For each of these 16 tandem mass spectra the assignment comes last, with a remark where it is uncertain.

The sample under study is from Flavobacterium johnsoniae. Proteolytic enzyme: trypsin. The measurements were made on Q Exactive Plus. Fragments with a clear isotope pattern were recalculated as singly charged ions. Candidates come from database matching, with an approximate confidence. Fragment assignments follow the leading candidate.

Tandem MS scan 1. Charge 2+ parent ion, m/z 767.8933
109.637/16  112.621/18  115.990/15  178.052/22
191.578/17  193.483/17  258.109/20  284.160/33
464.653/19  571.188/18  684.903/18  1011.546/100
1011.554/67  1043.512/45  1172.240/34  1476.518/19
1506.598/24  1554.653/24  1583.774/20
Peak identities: nothing assigned
First choice: unknown

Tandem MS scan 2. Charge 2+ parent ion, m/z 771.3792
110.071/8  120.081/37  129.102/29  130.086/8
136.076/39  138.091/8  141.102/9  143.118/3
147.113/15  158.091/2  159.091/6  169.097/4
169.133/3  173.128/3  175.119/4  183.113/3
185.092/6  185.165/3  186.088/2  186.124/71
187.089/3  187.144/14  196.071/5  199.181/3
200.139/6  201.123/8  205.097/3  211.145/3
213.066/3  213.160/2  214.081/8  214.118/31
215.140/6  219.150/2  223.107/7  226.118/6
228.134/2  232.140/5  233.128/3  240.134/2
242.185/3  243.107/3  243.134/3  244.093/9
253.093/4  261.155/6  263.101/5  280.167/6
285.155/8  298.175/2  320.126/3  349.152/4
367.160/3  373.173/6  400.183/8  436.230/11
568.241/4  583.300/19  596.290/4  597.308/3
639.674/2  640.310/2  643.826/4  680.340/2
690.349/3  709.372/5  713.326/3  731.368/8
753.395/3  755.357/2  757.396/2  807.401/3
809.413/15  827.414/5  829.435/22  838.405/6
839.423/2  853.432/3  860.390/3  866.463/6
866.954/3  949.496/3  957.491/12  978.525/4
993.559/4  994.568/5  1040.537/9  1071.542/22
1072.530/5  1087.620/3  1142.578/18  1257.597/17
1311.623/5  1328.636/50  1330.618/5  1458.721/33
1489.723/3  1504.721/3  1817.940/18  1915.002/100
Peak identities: nothing assigned
First choice: unidentified

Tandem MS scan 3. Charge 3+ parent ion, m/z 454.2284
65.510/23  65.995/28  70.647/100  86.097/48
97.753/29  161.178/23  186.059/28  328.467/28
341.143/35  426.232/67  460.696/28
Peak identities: nothing assigned
First choice: no peptide assigned

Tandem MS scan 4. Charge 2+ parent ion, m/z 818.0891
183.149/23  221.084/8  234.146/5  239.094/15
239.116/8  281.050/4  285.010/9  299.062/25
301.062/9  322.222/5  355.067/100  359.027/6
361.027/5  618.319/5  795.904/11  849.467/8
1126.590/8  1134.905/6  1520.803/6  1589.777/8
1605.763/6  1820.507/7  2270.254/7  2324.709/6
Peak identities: nothing assigned
First choice: not identified

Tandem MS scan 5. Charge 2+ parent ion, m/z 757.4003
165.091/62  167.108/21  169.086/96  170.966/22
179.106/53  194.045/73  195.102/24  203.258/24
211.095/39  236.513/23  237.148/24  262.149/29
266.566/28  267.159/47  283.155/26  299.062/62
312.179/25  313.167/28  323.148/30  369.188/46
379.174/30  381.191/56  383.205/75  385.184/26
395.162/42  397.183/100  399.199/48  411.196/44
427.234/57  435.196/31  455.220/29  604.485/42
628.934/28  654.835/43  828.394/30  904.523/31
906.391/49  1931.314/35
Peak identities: nothing assigned
First choice: not identified

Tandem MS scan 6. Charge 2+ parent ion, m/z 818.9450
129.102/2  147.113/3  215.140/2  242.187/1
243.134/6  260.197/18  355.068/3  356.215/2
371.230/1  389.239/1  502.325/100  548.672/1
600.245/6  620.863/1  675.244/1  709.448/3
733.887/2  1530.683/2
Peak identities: nothing assigned
First choice: no confident match

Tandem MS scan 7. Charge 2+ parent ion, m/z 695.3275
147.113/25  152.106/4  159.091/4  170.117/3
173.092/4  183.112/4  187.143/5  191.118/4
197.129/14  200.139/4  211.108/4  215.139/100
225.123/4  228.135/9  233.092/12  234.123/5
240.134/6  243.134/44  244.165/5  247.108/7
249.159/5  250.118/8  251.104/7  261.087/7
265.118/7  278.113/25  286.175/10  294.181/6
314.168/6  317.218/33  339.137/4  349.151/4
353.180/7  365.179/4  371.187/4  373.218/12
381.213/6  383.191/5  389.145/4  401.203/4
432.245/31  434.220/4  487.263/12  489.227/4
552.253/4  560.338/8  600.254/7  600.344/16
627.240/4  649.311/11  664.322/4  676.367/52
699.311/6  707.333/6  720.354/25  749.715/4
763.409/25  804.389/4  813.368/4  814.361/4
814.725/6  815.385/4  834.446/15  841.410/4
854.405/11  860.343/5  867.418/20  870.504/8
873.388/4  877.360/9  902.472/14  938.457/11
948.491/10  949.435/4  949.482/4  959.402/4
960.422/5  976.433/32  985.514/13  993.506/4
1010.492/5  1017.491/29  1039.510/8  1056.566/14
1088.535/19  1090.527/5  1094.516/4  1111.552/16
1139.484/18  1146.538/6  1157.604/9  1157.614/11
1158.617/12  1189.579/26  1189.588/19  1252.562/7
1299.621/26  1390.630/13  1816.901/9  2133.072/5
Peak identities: 373.218 (y3 +PTR) | 487.263 (y4 +N) | 600.344 (y5 +L) | 763.409 (y6 +Y) | 834.446 (y7 +A) | 948.491 (y8 +N) | 1111.552 (y9 +Y) | 627.240 (b5) | 1094.516 (y9-NH3) | 261.087 (b2-H2O) | 251.104 (a2)
First choice: YDYNAYLNPTR (prob. 0.90)

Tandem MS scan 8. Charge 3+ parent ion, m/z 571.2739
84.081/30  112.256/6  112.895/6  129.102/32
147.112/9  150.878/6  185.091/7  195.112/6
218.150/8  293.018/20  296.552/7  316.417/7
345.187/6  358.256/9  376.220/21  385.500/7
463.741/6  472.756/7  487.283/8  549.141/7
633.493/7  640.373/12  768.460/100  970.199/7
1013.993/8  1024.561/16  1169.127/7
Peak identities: nothing assigned
First choice: none found

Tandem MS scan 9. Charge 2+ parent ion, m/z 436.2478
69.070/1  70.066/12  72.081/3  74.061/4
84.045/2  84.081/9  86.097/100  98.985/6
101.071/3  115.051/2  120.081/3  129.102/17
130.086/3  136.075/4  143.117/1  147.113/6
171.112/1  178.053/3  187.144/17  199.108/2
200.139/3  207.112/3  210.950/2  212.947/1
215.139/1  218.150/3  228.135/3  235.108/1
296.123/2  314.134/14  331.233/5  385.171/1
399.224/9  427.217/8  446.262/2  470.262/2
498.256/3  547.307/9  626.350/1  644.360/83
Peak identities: 147.113 (y1 +K) | 218.150 (y2 +A) | 331.233 (y3 +I) | 446.262 (y4 +D) | 547.307 (y5 +T) | 644.360 (y6 +P) | 115.051 (b2 +GG) | 228.135 (b3 +I) | 129.102 (y1-H2O) | 130.086 (y1-NH3) | 626.350 (y6-H2O) | 399.224 (y8-NH3²⁺) | 200.139 (a3) | 143.117 (int(GI-CO)) | 171.112 (int(GI)) | 199.108 (int(PT)) | 296.123 (int(PTD-H2O)) | 314.134 (int(PTD)) | 427.217 (int(IPTD)) | 498.256 (int(PTDIA)) | 70.066 (immonium P) | 74.061 (immonium T) | 84.081 (immonium K-NH3) | 86.097 (immonium L/I)
First choice: GGIPTDIAK (prob. 0.95)

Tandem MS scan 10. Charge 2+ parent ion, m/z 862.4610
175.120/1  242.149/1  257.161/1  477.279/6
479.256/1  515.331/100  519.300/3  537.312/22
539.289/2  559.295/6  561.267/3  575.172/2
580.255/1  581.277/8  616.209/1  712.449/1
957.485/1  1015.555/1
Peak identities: 175.120 (y1 +R) | 257.161 (b2 +QK)
First choice: QKNSLGKIVYSAEMR (prob. 0.35)

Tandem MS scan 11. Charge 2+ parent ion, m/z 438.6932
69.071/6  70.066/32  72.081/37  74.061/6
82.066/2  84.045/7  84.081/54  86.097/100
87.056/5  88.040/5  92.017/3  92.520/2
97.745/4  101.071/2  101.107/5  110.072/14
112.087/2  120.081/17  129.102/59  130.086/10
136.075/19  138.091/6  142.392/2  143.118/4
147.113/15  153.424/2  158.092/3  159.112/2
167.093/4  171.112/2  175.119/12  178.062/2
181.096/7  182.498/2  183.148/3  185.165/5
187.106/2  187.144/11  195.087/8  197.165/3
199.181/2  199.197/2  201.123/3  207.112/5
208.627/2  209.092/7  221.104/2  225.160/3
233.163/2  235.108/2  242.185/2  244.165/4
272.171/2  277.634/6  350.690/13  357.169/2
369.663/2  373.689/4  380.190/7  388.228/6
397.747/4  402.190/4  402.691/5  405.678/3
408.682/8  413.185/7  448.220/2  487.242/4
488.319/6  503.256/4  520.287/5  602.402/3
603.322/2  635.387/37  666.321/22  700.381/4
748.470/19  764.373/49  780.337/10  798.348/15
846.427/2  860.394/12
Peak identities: nothing assigned
First choice: no peptide assigned

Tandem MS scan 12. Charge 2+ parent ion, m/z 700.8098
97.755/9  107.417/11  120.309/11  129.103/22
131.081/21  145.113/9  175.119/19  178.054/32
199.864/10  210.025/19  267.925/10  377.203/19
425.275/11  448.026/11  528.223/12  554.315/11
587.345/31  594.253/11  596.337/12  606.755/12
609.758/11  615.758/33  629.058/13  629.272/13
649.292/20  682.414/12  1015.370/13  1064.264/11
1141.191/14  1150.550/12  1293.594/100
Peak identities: nothing assigned
First choice: unidentified

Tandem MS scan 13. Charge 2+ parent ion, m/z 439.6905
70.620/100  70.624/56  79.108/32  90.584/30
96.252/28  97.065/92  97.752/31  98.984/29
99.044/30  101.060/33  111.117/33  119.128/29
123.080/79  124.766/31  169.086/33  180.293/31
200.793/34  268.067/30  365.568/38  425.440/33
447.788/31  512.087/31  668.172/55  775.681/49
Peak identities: nothing assigned
First choice: unassigned

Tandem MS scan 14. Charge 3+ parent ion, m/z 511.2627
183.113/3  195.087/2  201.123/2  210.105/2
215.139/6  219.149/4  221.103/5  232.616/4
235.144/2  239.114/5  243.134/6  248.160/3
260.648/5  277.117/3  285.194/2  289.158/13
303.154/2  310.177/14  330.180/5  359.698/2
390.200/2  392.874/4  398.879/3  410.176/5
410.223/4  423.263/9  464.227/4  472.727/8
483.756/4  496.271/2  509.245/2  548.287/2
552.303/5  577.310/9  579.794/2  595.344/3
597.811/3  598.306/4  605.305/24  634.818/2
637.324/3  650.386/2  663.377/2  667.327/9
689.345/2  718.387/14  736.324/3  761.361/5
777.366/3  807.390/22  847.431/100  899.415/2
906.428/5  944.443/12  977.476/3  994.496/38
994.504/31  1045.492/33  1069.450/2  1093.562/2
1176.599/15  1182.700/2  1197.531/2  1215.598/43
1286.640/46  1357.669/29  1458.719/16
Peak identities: 577.310 (y5) | 289.158 (y5²⁺) | 1215.598 (b12) | 1286.640 (b13 +A) | 1357.669 (b14 +A) | 634.818 (b13-H2O²⁺)
First choice: TTILGHSMGGM[Oxidation]LAAR (prob. 0.60); TTILGHSM[Oxidation]GGMLAAR (prob. 0.10)
The fragments leave the site open.

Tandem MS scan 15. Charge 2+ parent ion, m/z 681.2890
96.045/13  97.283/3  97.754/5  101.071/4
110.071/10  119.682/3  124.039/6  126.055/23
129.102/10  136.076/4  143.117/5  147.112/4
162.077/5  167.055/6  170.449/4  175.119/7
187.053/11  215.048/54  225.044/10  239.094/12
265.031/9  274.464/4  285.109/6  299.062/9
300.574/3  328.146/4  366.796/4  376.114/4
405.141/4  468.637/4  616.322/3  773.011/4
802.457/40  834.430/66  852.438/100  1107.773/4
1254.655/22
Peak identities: nothing assigned
First choice: unknown

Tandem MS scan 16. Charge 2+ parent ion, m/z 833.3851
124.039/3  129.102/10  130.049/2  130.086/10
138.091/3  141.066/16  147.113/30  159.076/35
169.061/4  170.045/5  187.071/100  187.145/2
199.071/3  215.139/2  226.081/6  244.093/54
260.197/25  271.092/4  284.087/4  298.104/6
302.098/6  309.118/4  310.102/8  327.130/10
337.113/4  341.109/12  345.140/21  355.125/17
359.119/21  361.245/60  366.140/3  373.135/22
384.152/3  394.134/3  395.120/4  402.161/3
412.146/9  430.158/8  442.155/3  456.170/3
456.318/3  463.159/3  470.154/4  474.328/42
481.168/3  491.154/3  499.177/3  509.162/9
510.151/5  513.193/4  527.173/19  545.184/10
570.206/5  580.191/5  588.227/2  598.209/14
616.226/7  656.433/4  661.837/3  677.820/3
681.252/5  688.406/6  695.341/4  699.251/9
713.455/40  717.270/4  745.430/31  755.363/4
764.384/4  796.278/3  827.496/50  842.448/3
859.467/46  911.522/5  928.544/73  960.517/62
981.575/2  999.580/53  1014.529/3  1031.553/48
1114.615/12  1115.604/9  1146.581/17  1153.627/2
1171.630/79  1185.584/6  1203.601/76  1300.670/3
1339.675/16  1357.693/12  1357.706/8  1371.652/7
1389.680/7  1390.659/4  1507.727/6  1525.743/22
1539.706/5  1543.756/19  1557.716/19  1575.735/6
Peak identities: nothing assigned
First choice: unidentified